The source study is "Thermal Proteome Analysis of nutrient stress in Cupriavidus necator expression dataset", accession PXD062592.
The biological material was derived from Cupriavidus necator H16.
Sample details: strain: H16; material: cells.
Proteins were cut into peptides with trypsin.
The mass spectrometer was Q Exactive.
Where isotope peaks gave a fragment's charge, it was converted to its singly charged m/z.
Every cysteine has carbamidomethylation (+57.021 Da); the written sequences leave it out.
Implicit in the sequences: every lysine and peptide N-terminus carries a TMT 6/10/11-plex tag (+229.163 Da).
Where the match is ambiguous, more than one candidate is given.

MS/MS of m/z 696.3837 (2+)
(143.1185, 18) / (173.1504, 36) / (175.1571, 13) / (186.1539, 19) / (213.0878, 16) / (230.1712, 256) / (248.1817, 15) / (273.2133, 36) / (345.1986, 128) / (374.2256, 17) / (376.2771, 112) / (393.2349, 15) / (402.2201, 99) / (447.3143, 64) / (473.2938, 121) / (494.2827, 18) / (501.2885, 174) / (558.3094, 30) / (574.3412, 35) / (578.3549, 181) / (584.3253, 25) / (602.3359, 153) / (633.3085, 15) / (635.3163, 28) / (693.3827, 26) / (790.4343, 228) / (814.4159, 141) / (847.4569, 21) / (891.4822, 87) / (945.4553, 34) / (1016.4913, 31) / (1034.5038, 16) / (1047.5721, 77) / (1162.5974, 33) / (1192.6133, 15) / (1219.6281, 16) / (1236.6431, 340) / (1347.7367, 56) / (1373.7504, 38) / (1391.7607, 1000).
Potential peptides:
  DGVTPDMAK (confidence 0.99)
Modifications: only the fixed ones
Elemental formula: C54[13C]8H104N12[15N]2O19S
Calculated mass: 1390.7532 Da
Precursor error: -0.3 ppm
Share of listed intensity explained: 79%
Protein: Malic enzyme (NADP) (maeB, Q0KCX7)
Location: 536-544
Interpreted peaks:
y1: 376.2771
y2: 447.3143
y3: 578.3549
y4: 693.3827
y5: 790.4343
y6: 891.4822
y8: 1047.5721
b1: 345.1986
b2: 402.2201
b3: 501.2885
b4: 602.3359
b6: 814.4159
b7: 945.4553
b8: 1016.4913
b4-H2O: 584.3253
a2: 374.2256
a3: 473.2938
a4: 574.3412
parent: 1391.7607
internal-PD: 213.0878
cleaved tag: 230.1712